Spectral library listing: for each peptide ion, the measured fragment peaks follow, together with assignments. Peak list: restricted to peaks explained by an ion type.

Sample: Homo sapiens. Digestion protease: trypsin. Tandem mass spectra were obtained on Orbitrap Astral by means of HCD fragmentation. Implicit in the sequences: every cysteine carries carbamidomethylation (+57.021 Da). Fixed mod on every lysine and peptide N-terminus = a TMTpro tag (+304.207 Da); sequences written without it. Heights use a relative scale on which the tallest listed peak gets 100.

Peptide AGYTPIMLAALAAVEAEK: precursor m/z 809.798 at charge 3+
256.165[24] [internal LAA], 316.169[19] [internal MLA], 371.191[18] [internal AAVE], 376.251[29] [b1], 451.318[82] [y1],
562.348[20] [y2-18], 580.361[33] [y2], 651.397[59] [y3], 679.376[37] [b4-18], 697.384[82] [b4],
780.446[75] [y4], 879.507[91] [y5], 907.518[100] [b6], 950.543[34] [y6], 1021.590[20] [y7],
1038.557[32] [b7], 1222.682[15] [b9]
Confidence: high

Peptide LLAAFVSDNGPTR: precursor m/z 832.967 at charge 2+
120.081[32] [imm(F)], 157.106[10] [y1-18], 175.118[14] [y1], 305.214[11] [tag ion], 356.191[12] [y3-17],
418.300[36] [b1], 527.254[23] [y5-17], 531.380[18] [b2], 544.283[100] [y5], 673.459[26] [b4],
820.522[13] [b5], 992.494[9] [y9], 1121.646[26] [b8]
Confidence: high

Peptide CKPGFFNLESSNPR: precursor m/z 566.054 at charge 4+
120.081[100] [imm(F)], 155.081[11] [internal PG], 158.092[3] [y1-17], 175.118[7] [y1], 215.138[3] [internal LE-28],
243.134[3] [internal LE], 255.144[26] [y2-17], 262.117[10] [internal FN], 272.171[23] [y2], 302.148[9] [internal PGF],
305.214[13] [tag ion], 352.163[3] [internal GFF], 369.187[8] [y3-17], 386.214[7] [y3], 437.252[3] [a1],
449.276[86] [b2^2+], 465.244[9] [b1], 473.246[17] [y4], 526.313[62] [b4^2+], 560.277[82] [y5],
563.263[5] [internal PGFFN], 599.847[69] [b5^2+], 671.311[16] [y6-18], 673.378[22] [b6^2+], 689.320[60] [y6],
730.403[47] [b7^2+], 802.408[18] [y7], 897.543[3] [b2], 899.423[5] [y8-17], 916.443[11] [y8]
Confidence: high